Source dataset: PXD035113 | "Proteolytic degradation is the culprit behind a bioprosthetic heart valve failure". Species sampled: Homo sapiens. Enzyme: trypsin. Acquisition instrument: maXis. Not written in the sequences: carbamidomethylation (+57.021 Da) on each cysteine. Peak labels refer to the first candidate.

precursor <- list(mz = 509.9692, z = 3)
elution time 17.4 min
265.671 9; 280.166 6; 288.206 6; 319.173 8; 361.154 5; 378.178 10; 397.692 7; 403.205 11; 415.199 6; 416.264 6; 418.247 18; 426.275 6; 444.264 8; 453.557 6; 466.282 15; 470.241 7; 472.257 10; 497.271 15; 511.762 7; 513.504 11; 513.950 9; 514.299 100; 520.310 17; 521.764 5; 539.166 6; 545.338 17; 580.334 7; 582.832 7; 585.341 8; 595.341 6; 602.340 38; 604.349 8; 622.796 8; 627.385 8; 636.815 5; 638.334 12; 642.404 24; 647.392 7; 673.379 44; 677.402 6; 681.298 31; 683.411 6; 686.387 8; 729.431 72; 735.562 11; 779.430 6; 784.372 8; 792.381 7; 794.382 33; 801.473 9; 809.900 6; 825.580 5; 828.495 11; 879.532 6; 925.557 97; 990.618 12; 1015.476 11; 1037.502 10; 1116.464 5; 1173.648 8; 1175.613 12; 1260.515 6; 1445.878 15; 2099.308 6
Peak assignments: 288.206 is y2, 514.299 is y4, 642.404 is y5, 729.431 is y6, 828.495 is y7, 925.557 is y8, 677.402 is b12++, 497.271 is y4-NH3, 426.275 is b4-CH4SO, 472.257 is b4-H2O, 585.341 is b5-H2O
Top candidate: M(+15.99)KTLLPVSKPEIR
How sure: high
Modified residues: oxidation on M1; Formula: C68H122N18O19S; Precursor error: +0.2 ppm; Intensity explained: 39%; Measured neutral mass: 1526.886 Da; Specificity: one end was not made by the enzyme; Order not fixed by the main ion series: M1-L5, P10-E11